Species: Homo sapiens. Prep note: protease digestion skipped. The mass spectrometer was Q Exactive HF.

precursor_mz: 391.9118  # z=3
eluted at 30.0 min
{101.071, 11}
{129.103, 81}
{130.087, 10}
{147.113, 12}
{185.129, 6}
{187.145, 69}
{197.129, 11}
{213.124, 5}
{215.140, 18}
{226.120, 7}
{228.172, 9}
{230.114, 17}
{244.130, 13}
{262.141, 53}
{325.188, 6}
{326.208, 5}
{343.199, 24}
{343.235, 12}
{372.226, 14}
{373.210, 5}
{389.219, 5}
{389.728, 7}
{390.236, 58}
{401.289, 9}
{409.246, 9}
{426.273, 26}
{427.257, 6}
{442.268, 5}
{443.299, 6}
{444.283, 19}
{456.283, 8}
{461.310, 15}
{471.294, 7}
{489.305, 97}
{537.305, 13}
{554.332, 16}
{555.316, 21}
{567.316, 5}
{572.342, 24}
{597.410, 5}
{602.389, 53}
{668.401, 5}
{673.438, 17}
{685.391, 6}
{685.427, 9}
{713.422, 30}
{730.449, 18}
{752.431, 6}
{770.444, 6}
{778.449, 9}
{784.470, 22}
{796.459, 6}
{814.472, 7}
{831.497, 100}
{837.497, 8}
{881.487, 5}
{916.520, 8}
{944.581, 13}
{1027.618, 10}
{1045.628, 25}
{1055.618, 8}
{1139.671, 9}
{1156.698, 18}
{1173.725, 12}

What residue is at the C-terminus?
It is lysine (K).

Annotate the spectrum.
147.113  y1+
262.141  y2+
390.236  y3+
489.305  y4+
602.389  y5+
730.449  y6+
831.497  y7+
944.581  y8+
1045.628  y9+
343.235  b3+
444.283  b4+
572.342  b5+
685.427  b6+
1027.618  b9+
129.103  y1-H2O+
130.087  y1-NH3+
244.130  y2-H2O+
372.226  y3-H2O+
373.210  y3-NH3+
471.294  y4-H2O+
713.422  y6-NH3+
814.472  y7-NH3+
213.124  b2-NH3+
326.208  b3-NH3+
426.273  b4-H2O+
427.257  b4-NH3+
554.332  b5-H2O+
555.316  b5-NH3+
668.401  b6-NH3+
1173.725  parent+
187.145  internal TI-CO
197.129  internal TI-H2O
215.140  internal TI
228.172  internal VK
230.114  internal TQ
325.188  internal ITQ-H2O
343.199  internal ITQ
442.268  internal TQIV
456.283  internal ITQI
101.071  imm Q

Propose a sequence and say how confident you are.
KTITQIVKDK
Estimated confidence: 99%

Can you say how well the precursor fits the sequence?
theoretical_mz=391.9116; error=+0.6 ppm.

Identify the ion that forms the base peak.
Peak m/z 831.497 -> y7+: the last 7 residues (TQIVKDK), charge 1+.